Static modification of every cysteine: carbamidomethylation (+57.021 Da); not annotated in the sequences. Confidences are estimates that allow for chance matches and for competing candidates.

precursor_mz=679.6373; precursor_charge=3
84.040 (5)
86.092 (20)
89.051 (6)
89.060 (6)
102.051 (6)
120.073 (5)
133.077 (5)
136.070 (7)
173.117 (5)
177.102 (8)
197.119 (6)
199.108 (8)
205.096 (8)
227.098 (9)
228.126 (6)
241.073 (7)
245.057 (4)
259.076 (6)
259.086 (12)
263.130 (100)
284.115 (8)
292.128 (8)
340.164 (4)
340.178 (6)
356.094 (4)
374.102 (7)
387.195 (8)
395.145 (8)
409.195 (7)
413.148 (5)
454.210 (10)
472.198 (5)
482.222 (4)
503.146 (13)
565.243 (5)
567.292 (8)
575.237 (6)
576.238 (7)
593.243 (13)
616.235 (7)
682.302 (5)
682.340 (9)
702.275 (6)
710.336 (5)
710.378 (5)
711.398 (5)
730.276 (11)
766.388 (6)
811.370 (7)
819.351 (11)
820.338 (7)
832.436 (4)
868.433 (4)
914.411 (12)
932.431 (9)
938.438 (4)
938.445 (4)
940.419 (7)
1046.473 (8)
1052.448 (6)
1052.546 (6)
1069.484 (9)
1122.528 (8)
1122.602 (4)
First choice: YQN[+0.9840]SVPEINIDEEEIPF (likely) or YQ[+0.9840]NSVPEINIDEEEIPF (unlikely)
Too few site-determining ions to place the modification firmly.
Protein match: Single-stranded DNA-binding protein (ssb, O25841)
Position in protein: 163-179
Species: Helicobacter pylori
Precursor neutral mass: 2035.890 Da
Interpreted peaks (first sequence):
84.040 (5) <n/a>
86.092 (20) <n/a>
89.051 (6) <n/a>
89.060 (6) <n/a>
102.051 (6) <n/a>
120.073 (5) <n/a>
133.077 (5) <n/a>
136.070 (7) <n/a>
173.117 (5) <n/a>
177.102 (8) <n/a>
197.119 (6) <n/a>
199.108 (8) <n/a>
205.096 (8) <n/a>
227.098 (9) <n/a>
228.126 (6) <n/a>
241.073 (7) <n/a>
245.057 (4) <n/a>
259.076 (6) <n/a>
259.086 (12) <n/a>
263.130 (100) <n/a>
284.115 (8) <n/a>
292.128 (8) <b2>
340.164 (4) <n/a>
340.178 (6) <n/a>
356.094 (4) <n/a>
374.102 (7) <n/a>
387.195 (8) <n/a>
395.145 (8) <n/a>
409.195 (7) <n/a>
413.148 (5) <n/a>
454.210 (10) <n/a>
472.198 (5) <internal NIDE>
482.222 (4) <n/a>
503.146 (13) <n/a>
565.243 (5) <n/a>
567.292 (8) <n/a>
575.237 (6) <b5-H2O>
576.238 (7) <n/a>
593.243 (13) <b5>
616.235 (7) <n/a>
682.302 (5) <n/a>
682.340 (9) <internal PEINID>
702.275 (6) <n/a>
710.336 (5) <n/a>
710.378 (5) <n/a>
711.398 (5) <n/a>
730.276 (11) <n/a>
766.388 (6) <n/a>
811.370 (7) <n/a>
819.351 (11) <b7>
820.338 (7) <n/a>
832.436 (4) <n/a>
868.433 (4) <n/a>
914.411 (12) <b8-H2O>
932.431 (9) <b8>
938.438 (4) <n/a>
938.445 (4) <n/a>
940.419 (7) <n/a>
1046.473 (8) <b9>
1052.448 (6) <n/a>
1052.546 (6) <n/a>
1069.484 (9) <n/a>
1122.528 (8) <n/a>
1122.602 (4) <n/a>

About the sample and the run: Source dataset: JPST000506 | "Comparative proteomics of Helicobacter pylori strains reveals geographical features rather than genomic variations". Experimental condition: organism: Helicobacter pylori. The enzyme used for digestion was trypsin.